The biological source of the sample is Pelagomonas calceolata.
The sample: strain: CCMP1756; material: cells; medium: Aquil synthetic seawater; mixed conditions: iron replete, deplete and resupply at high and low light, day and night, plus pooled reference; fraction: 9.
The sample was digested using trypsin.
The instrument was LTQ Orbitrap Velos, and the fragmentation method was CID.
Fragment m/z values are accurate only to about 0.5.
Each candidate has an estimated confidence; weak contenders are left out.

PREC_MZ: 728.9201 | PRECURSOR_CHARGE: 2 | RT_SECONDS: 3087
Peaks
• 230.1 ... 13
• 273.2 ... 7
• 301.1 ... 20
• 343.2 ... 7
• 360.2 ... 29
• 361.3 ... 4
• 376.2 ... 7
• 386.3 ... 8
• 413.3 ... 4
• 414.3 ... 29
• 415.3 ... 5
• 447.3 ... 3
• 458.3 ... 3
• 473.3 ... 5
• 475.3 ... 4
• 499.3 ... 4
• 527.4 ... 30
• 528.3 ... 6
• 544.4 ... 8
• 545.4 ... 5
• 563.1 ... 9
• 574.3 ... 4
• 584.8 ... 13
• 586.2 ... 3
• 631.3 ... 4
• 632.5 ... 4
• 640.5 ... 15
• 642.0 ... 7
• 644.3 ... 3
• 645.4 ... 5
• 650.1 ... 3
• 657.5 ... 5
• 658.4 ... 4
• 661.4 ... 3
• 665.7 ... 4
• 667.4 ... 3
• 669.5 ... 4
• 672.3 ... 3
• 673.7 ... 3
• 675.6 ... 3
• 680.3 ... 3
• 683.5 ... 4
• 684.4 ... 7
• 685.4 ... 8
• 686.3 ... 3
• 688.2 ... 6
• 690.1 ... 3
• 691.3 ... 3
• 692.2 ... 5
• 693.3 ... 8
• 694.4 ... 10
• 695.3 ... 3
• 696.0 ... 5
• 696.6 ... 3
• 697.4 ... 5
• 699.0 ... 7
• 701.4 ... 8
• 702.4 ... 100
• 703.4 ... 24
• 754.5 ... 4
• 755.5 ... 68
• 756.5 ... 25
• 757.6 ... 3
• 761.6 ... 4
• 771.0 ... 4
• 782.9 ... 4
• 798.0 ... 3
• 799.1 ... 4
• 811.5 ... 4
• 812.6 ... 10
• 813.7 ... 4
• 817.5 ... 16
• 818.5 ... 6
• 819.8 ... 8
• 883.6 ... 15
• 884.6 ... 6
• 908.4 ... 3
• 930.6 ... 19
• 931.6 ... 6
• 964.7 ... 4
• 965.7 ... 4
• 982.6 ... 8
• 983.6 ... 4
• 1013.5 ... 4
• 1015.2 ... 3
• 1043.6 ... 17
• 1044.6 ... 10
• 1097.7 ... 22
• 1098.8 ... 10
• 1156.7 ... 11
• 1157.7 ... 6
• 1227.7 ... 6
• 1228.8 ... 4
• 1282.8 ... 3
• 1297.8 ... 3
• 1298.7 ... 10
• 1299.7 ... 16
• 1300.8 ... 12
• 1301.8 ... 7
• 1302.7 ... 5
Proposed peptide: (+229.16)-AILLDGAVDNAR (prob. 0.99)
Mods: a TMT 6/10/11-plex tag on the N-terminus | Precursor error: +0.6 ppm | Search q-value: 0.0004 | Protein's organism: Pelagomonas calceolata | Observed mass: 1455.826 Da
Annotated peaks:
y3	360.2
y4	475.3
y5	574.3
y6	645.4
y7	702.4
y8	817.5
y9	930.6
y10	1043.6
y11	1156.7
b1	301.1
b2	414.3
b3	527.4
b4	640.5
b5	755.5
b6	812.6
b7	883.6
b8	982.6
b9	1097.7
b11	1282.8
y4-NH3	458.3
y7-H2O	684.4
y7-NH3	685.4
b8-H2O	964.7
a1	273.2
a2	386.3
y3 13C	361.3
b2 13C	415.3
b3 13C	528.3
y7-NH3 13C	686.3
y7 13C	703.4
b5 13C	756.5
b6 13C	813.7
y8 13C	818.5
b7 13C	884.6
y9 13C	931.6
b8 13C	983.6
y10 13C	1044.6
b9 13C	1098.8
y11 13C	1157.7